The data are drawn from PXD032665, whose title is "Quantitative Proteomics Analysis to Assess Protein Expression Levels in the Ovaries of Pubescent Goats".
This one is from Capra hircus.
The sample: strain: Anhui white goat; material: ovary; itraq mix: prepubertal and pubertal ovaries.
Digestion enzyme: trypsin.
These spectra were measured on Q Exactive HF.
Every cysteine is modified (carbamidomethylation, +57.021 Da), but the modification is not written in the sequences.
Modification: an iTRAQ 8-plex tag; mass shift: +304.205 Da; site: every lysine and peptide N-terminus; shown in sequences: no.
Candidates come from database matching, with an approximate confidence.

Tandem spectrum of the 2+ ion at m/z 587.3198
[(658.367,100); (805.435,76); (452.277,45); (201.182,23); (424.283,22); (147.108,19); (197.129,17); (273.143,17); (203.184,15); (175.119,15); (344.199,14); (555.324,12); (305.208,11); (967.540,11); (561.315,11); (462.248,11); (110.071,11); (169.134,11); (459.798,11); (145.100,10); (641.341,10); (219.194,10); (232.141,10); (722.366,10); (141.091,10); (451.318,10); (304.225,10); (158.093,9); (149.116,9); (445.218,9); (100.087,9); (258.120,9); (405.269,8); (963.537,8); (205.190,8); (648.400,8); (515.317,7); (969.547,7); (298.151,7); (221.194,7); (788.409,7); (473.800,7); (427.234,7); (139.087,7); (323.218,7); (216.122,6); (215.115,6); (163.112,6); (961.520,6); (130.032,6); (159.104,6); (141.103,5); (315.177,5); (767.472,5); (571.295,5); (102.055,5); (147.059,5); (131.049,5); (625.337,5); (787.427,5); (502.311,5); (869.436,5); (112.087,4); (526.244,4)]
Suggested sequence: FPVFM(+15.99)GR
Conf.: fairly confident
Not ruled out: none found
Theoretical neutral mass: 1172.6319 Da
Matched intensity: 35%
Bonds covered: 4 of 6
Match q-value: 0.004
Source protein: Serpin family G member 1 (SERPING1, A0A452F9H1)
Organism: Capra hircus
Precursor neutral mass: 1172.625 Da
Order not shown by the fragments: P2-V3, F4-M5
Identified fragments: 175.119 = y1 | 232.141 = y2 | 526.244 = y4 | 722.366 = y6 | 452.277 = b1 | 648.400 = b3 | 158.093 = y1-NH3 | 215.115 = y2-NH3 | 315.177 = y3-CH4SO | 462.248 = y4-CH4SO | 561.315 = y5-CH4SO | 658.367 = y6-CH4SO | 424.283 = a1 | 555.324 = p-CH4SO^2 | 112.087 = immonium R-NH3